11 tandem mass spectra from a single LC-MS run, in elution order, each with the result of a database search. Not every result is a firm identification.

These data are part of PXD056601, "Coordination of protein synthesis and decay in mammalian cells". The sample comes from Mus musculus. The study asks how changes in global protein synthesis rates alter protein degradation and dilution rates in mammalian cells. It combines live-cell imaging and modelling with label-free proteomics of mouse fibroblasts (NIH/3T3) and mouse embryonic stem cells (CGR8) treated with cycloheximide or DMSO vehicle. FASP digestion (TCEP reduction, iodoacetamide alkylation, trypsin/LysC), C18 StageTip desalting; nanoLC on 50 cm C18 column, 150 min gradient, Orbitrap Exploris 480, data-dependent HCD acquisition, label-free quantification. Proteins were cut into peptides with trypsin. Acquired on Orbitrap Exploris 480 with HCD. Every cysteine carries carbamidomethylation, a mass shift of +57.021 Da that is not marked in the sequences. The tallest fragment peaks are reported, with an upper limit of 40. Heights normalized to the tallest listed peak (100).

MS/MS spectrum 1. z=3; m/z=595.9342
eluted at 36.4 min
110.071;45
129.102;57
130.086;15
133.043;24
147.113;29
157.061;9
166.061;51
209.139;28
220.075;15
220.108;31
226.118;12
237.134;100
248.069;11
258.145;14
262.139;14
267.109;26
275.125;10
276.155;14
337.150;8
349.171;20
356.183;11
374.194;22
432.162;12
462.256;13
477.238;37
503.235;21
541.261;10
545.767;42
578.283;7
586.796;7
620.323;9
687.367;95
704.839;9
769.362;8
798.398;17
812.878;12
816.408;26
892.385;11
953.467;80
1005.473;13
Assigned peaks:
ion	m/z
y1-H2O+	129.102
y1+	147.113
a1+	133.043
y8++	503.235
a2+	220.075
y1-NH3+	130.086
y2+	276.155
y2-H2O+	258.145
y8+	1005.473
y14++	812.878
y7+	892.385
b2+	248.069
y12++	704.839
y13++	769.362
What it could be:
1. CSETSSKLEEDKDEK selected as M+1, probability 99%
PTMs: only the fixed ones
Calculated monoisotopic mass: 1783.7782 Da
Source protein: Ankycorbin (Rai14, Q9EP71)
Location: 868-882

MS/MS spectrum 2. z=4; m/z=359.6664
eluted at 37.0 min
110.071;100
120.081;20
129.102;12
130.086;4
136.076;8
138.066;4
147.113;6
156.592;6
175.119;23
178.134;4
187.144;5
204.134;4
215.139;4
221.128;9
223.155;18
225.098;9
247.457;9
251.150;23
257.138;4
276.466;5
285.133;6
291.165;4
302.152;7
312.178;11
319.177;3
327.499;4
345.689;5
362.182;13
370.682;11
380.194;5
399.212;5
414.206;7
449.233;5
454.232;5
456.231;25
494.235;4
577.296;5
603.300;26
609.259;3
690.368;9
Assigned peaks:
ion	m/z
imm. H	110.071
y5+	603.300
y4+	456.231
b2+	251.150
y1+	175.119
imm. F	120.081
a2+	223.155
b3-H2O+	362.182
y2+	312.178
y6++	370.682
int SH	225.098
y6+++	247.457
y5++	302.152
int HF	285.133
y2++	156.592
y3+	399.212
b3+	380.194
y7+++	276.466
b4+	494.235
int HF-CO	257.138
b5+	609.259
What it could be:
1. HLENN[Deamidated]SHFGSHR, probability 90%
2. HLEN[Deamidated]NSHFGSHR, probability 5%
The peaks do not settle the modification site.
PTMs: deamidation on N5
Calculated monoisotopic mass: 1434.6389 Da
Mass error: -1.7 ppm
Source protein: ATP-dependent RNA helicase A (Dhx9, O70133)
Location: 671-682

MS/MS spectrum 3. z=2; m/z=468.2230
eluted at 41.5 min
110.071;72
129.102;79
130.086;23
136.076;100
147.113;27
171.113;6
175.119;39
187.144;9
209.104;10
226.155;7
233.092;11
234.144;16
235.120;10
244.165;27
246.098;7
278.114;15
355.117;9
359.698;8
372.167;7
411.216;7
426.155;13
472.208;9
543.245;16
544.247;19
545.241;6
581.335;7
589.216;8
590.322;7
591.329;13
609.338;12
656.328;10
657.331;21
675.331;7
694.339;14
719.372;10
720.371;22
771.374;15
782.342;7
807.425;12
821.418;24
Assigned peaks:
ion	m/z
imm. Y	136.076
y1-H2O+	129.102
imm. H	110.071
y1+	147.113
y1-NH3+	130.086
y2+	234.144
b4+	426.155
b3+	355.117
b5+	589.216
y6++	359.698
int HAY	372.167
What it could be:
1. GCHAYLSK, probability 99%
PTMs: only the fixed ones
Calculated monoisotopic mass: 934.4331 Da
Mass error: -1.8 ppm
Source protein: Adenylyl cyclase-associated protein 1 (Cap1, P40124)
Location: 414-421

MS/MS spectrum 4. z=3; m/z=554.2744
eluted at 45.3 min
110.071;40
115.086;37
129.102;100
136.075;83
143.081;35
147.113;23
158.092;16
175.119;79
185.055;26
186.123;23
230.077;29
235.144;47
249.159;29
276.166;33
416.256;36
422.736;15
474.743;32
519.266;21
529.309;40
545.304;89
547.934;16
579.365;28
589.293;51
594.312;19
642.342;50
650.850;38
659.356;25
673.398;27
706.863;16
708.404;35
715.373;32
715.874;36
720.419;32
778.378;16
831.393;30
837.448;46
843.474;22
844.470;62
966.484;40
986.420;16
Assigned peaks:
ion	m/z
y4+	545.304
y1+	175.119
y10-NH3++	642.342
y10++	650.850
y11++ 13C	715.874
y11++	715.373
b2+	230.077
y5+	673.398
y9++	594.312
y1-NH3+	158.092
y11-NH3++	706.863
precursor-NH3+++	547.934
b8+	986.420
What it could be:
1. DNELRENDKEQLR selected as M+2, probability 99%
PTMs: none
Calculated monoisotopic mass: 1657.8020 Da
Source protein: Phosphatidylinositol 4,5-bisphosphate 3-kinase catalytic subunit alpha isoform (Pik3ca, P42337)
Location: 520-532

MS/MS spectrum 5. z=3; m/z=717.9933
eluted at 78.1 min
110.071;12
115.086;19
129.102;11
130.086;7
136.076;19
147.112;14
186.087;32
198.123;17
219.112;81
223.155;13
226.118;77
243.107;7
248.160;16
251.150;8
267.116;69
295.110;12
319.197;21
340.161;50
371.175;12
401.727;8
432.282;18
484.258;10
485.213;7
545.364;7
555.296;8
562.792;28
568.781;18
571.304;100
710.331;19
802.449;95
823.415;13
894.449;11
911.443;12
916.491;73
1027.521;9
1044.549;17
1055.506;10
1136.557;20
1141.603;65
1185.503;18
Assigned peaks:
ion	m/z
b4++	226.118
b6+	710.331
imm. Y	136.076
y1+	147.112
b7+	823.415
imm. H	110.071
b8+	894.449
y1-H2O+	129.102
y1-NH3+	130.086
What it could be:
1. Q[Deamidated]AHLCVLASNCDEPM[Oxidation]YVK, probability 25%
2. QAHLCVLASNCDEPM[Oxidation]YVK selected as M+1, probability 5%
Deamidation and a 13C precursor both add about 1 Da.

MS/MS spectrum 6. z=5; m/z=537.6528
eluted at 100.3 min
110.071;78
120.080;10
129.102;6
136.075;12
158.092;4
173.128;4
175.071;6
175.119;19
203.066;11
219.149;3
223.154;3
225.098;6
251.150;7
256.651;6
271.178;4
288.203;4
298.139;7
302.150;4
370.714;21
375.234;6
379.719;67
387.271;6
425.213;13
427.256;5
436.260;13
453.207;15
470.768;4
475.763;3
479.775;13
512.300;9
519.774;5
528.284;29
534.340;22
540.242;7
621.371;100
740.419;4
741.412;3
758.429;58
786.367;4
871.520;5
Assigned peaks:
ion	m/z
imm. H	110.071
y1+	175.119
imm. Y	136.075
imm. F	120.080
y4+	512.300
b15+++	540.242
y3+	375.234
y4++	256.651
b3+	302.150
y1-NH3+	158.092
What it could be:
1. PGFVHSDGTISHHDMYDYLHLSR, probability 35%

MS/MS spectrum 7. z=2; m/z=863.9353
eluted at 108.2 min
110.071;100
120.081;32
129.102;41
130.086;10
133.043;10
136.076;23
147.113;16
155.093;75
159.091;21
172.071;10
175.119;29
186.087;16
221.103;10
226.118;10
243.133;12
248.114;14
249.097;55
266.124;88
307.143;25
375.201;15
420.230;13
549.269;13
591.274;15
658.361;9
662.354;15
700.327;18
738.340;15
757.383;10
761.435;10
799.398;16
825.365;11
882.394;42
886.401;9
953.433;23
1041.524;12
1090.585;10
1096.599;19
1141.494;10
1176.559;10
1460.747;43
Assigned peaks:
ion	m/z
imm. H	110.071
b2+	266.124
b2-NH3+	249.097
y12+	1460.747
y1-H2O+	129.102
y2+	307.143
imm. W	159.091
int PSWSLE	700.327
y1+	147.113
y5+	662.354
b2-H2O+	248.114
y4+	549.269
y3+	420.230
int LE	243.133
int QP	226.118
imm. C(cam)	133.043
y1-NH3+	130.086
y9+	1090.585
What it could be:
1. HQPSWSLEVLELCK selected as M+1, probability 99%
PTMs: only the fixed ones
Calculated monoisotopic mass: 1724.8556 Da
Source protein: Adenosine deaminase (Ada, P03958)
Location: 157-170

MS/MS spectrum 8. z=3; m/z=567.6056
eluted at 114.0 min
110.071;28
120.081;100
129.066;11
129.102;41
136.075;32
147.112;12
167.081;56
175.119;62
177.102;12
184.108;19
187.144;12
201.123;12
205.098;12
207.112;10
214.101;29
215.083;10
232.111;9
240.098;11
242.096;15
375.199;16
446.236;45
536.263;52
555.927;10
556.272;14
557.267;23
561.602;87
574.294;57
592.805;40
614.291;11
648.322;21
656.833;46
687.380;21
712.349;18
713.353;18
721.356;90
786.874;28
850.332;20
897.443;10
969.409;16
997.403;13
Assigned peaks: nothing assigned
What it could be: no reliable match

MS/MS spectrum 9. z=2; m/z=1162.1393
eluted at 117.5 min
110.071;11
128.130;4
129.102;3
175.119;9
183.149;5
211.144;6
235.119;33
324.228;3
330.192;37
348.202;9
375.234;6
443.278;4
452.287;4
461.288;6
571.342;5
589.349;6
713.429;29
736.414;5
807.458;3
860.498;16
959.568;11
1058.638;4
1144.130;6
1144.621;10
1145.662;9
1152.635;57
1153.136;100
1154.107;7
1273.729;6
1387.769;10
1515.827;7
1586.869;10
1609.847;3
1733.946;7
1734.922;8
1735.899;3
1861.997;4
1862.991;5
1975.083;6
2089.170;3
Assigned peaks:
ion	m/z
precursor-NH3++	1153.136
precursor-H2O++	1152.635
b3-H2O+	330.192
b2+	235.119
y6+	713.429
y7+	860.498
imm. H	110.071
y8+	959.568
y12+	1387.769
y14+	1586.869
y1+	175.119
y10+	1145.662
b3+	348.202
y13+	1515.827
y15+	1733.946
b4+	461.288
b5+	589.349
y11+	1273.729
y17+	1975.083
int PI	211.144
y3+	375.234
y16+ 13C	1862.991
int PI-CO	183.149
b5-H2O+	571.342
b6+	736.414
int PILQ	452.287
y9+	1058.638
y16+	1861.997
b4-H2O+	443.278
b14+	1609.847
int PIL	324.228
b7+	807.458
What it could be:
1. HPILQFAQNQSVVFPQITVR selected as M+1, probability 99%
PTMs: none
Calculated monoisotopic mass: 2321.2644 Da

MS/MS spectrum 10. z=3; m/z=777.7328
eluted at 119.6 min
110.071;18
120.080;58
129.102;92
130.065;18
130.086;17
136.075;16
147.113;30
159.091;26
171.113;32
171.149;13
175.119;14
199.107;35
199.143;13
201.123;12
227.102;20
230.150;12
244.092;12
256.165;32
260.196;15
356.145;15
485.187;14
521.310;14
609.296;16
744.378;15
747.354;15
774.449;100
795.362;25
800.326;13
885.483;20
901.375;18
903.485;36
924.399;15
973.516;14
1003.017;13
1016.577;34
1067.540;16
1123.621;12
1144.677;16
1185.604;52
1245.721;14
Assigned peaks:
ion	m/z
y1-H2O+	129.102
imm. F	120.080
y1+	147.113
imm. H	110.071
y1-NH3+	130.086
y13++	744.378
y2+	260.196
What it could be:
1. QMKLEN[Deamidated]VSVALEFLDHESIK, probability 50%
2. QMKLENVSVALEFLDHESIK selected as M+1, probability 5%
Deamidation and a 13C precursor both add about 1 Da.

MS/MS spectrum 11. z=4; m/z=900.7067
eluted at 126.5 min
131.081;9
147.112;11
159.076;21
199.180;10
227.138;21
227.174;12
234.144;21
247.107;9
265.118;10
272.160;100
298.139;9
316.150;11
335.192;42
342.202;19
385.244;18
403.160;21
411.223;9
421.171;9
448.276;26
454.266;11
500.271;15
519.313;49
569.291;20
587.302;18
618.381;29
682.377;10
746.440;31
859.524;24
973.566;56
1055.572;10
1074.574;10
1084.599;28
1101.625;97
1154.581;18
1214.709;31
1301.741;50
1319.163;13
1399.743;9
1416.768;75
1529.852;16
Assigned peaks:
ion	m/z
b3-H2O+	403.160
y20++	1154.581
y23++	1319.163
y1+	147.112
a2+	265.118
y19++	1074.574
b3+	421.171
What it could be:
1. EYQVETIVDTLCTNMLSDKEQLRDISSIGLK selected as M+1, probability 60%